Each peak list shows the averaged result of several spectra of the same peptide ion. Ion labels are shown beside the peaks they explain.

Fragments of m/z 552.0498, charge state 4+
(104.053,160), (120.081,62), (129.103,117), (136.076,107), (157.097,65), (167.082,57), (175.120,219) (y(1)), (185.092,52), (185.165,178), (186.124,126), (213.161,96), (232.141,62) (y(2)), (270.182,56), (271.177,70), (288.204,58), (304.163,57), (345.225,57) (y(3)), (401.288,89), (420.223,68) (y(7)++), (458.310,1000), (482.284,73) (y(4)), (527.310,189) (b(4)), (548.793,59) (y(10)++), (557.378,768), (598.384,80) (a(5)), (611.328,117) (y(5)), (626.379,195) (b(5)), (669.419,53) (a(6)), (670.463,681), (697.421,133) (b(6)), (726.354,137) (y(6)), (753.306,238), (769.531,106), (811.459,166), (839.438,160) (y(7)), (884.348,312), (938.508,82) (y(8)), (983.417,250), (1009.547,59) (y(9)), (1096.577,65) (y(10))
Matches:
  RWLAVAN[+0.9840]PSLSAVLDEHLGR: 99%
Mods: deamidation on N7 | Theoretical neutral mass: 2204.1702 Da | Intensity explained: 27% | Taxon: Escherichia coli | Residues the ladder does not order: R1-A4, N7-L10

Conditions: Source organism: Escherichia coli. MS/MS fragmentation: HCD.